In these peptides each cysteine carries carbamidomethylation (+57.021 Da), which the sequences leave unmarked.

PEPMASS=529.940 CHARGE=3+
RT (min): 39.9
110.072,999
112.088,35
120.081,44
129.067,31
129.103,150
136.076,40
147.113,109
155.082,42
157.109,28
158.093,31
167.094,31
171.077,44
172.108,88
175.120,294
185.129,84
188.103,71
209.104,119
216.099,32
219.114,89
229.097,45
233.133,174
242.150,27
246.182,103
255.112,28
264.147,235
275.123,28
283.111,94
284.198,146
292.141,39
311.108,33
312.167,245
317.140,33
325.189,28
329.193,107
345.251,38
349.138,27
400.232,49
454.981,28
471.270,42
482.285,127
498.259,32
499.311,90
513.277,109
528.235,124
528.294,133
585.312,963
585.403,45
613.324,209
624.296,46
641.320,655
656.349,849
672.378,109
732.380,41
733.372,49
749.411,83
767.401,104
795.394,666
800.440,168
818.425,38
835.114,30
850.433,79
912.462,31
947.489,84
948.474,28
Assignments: y1 +R 175.12 | y3 +PG 329.19 | y4 +A 400.23 | y5 +A 471.27 | y6 +G 528.29 | y7 +G 585.31 | y8 +A 656.35 | y10 +GH 850.43 | y11 +P 947.49 | b2 +RC 317.14 | b5 +PGG 528.24 | b6 +L 641.32 | b8 +PG 795.39 | y1-H2O 157.11 | y1-NH3 158.09 | y3-NH3 312.17 | b6-NH3 624.30 | a6 613.32 | a8 767.40 | int. AG 129.07 | int. PG 155.08 | int. HA 209.10 | int. PGH 292.14 | int. PGGL 325.19 | imm. H 110.07 | imm. R-NH3 112.09
Rank 1: RCPGGLPGHAGGAAPGR
Posterior probability: 0.90
Next best: none
Mods: only the fixed ones
Matched intensity: 69%
Cleavages seen: 12 of 16
Species: Homo sapiens

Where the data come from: The specimen is from Homo sapiens. The peptides come from proteins digested with trypsin. The data were collected using HCD fragmentation.